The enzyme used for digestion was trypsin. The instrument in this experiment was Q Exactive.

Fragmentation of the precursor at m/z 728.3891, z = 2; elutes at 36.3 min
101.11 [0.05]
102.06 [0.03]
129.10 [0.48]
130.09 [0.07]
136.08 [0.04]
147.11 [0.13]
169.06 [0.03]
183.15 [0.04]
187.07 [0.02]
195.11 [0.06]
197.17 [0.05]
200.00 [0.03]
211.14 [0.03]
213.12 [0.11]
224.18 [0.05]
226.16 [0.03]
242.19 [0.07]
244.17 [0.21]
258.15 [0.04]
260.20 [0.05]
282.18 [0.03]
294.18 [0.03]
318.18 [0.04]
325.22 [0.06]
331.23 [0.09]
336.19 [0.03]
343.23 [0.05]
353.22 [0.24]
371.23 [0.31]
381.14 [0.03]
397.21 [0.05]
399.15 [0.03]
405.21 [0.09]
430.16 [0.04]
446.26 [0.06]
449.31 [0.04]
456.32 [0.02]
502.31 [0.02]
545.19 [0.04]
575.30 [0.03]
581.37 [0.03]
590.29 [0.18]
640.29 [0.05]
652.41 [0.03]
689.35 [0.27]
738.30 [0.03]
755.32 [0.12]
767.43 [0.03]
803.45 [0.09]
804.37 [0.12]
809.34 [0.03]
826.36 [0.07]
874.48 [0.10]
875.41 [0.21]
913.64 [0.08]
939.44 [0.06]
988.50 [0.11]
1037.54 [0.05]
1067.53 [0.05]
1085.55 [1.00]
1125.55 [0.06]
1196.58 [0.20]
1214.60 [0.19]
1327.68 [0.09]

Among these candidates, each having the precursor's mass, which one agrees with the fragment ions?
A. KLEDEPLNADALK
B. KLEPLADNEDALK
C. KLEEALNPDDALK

B; KLEPLADNEDALK.

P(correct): 0.99
Assignments:
101.11: a1+
102.06: immonium E
129.10: y1-H2O+
130.09: y1-NH3+
147.11: y1+
183.15: int. PL-CO
187.07: int. AD
211.14: int. PL
224.18: b2-H2O+
242.19: b2+
260.20: y2+
282.18: int. PLA
331.23: y3+
343.23: a3+
353.22: b3-H2O+
371.23: b3+
397.21: int. PLAD
430.16: int. ADNE
446.26: y4+
575.30: y5+
581.37: b5+
640.29: int. PLADNE
652.41: b6+
689.35: y6+
767.43: b7+
804.37: y7+
875.41: y8+
988.50: y9+
1067.53: y10-H2O+
1085.55: y10+
1125.55: b10+
1196.58: b11+
1214.60: y11+
1327.68: y12+